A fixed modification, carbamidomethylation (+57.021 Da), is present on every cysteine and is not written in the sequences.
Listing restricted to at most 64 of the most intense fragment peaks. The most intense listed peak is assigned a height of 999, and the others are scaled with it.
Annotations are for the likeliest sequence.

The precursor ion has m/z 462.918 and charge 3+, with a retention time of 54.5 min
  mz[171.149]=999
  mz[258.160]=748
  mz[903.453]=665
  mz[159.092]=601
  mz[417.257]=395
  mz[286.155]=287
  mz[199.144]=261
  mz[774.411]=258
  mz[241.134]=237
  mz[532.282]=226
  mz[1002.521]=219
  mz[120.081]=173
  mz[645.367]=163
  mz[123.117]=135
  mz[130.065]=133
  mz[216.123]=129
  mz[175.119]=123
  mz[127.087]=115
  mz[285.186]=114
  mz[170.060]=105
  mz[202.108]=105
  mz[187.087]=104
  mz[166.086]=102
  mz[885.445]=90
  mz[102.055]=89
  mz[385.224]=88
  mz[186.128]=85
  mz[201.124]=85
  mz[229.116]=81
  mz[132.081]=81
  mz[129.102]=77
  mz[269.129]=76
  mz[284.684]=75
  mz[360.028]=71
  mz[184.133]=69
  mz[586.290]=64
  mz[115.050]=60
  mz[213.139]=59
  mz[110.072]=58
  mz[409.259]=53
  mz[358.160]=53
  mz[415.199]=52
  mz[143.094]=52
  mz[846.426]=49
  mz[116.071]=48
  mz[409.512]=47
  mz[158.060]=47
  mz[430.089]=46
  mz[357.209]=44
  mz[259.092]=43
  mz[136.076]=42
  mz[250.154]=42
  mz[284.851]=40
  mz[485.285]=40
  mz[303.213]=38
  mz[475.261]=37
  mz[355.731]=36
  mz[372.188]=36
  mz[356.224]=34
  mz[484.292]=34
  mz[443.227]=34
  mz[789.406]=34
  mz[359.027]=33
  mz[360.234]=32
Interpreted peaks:
mz,ion
102.055,imm(E)
159.092,imm(W)
171.149,a2
175.119,y1
199.144,b2
201.124,int. VE-CO
229.116,int. VE
258.160,int. VW-CO
259.092,int. EE
286.155,int. VW
358.160,int. VEE
385.224,b3
415.199,int. WVE
417.257,y2
443.227,y6-H2O++
484.292,b4
532.282,y3
586.290,y8-NH3++
645.367,y4
774.411,y5
885.445,y6-H2O
903.453,y6
1002.521,y7
Match: VVWVEEIDK[+114.0429]R
Conf.: 0.50
Also possible: VVWVEELDK[+114.0429]R (0.50)

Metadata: The sample was prepared from Mus musculus. Enzymatic digestion was performed using trypsin. The fragmentation method was HCD, and the measurements were made on Q Exactive.